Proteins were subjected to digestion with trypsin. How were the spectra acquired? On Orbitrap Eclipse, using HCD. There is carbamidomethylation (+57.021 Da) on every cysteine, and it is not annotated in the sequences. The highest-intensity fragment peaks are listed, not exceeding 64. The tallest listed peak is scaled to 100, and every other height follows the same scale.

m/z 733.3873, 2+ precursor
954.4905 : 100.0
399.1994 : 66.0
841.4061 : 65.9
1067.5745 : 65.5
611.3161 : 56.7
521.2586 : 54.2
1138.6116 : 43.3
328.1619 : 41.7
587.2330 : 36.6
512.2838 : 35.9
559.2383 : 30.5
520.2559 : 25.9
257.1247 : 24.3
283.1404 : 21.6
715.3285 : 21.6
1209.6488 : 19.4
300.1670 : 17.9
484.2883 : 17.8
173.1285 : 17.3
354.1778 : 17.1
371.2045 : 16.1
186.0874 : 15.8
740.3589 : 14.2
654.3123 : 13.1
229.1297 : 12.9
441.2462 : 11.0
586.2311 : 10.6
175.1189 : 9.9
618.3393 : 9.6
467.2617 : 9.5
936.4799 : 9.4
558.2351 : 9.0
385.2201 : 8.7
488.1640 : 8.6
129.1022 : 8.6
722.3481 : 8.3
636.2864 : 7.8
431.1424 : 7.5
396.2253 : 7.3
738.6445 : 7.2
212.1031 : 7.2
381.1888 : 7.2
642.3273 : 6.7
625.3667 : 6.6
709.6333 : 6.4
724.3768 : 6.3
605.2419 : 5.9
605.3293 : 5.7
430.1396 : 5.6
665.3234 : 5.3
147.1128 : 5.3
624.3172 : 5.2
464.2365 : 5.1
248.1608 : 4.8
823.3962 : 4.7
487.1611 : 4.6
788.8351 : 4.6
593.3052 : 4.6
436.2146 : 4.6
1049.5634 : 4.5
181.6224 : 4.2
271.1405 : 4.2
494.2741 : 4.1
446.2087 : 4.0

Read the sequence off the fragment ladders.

From precursor m/z 733.3873 and charge 2+, the neutral mass comes to 1464.760 Da.

The y-ion series, read from the C-terminus, with a start of 19.018 (water plus a proton):
y1 147.1128: +128.0950 = K
y2 248.1608: +101.0480 = T
y3 385.2201: +137.0593 = H
y5 611.3161: +226.0960 = a mass that would fit E + P
y6 740.3589: +129.0428 = E
y7 841.4061: +101.0472 = T
y8 954.4905: +113.0844 = L/I
y9 1067.5745: +113.0840 = L/I
y10 1138.6116: +71.0371 = A
y11 1209.6488: +71.0372 = A
Delta mass, final y ion to intact peptide (MH+): 256.12 = maybe Q + Q

We read the b series from the N-terminus, starting from a proton (1.007):
b? 186.0874: +185.0801 = a mass that would fit A + N, or G + Q
b? 257.1247: +71.0373 = A
b? 328.1619: +71.0372 = A
b? 399.1994: +71.0375 = A
b? 512.2838: +113.0844 = L/I
b? 625.3667: +113.0829 = L/I

These singly charged ions give only part of the sequence: {185.0801}AAALLTE{226.0960}HTK. I and L are not distinguished.

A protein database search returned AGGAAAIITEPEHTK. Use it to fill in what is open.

AGG weighs 185.080, for the gap of 185.0801.
PE weighs 226.095, for the gap of 226.0960.
Peptide mass: 1464.757 Da (calculated).

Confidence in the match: 0.99
Identified fragments: y1+ at 147.1128, y2+ at 248.1608, y3+ at 385.2201, y5+ at 611.3161, y6+ at 740.3589, y7+ at 841.4061, y8+ at 954.4905, y9+ at 1067.5745, y10+ at 1138.6116, y11+ at 1209.6488, y11++ at 605.3293, b3+ at 186.0874, b4+ at 257.1247, b5+ at 328.1619, b6+ at 399.1994, b7+ at 512.2838, b8+ at 625.3667, y1-H2O+ at 129.1022, y5-H2O+ at 593.3052, y6-H2O+ at 722.3481, y7-H2O+ at 823.3962, y8-H2O+ at 936.4799, y9-H2O+ at 1049.5634, b6-H2O+ at 381.1888, b7-H2O+ at 494.2741, a4+ at 229.1297, a5+ at 300.1670, a6+ at 371.2045, a7+ at 484.2883, precursor-H2O++ at 724.3768, int(GAAA) at 271.1405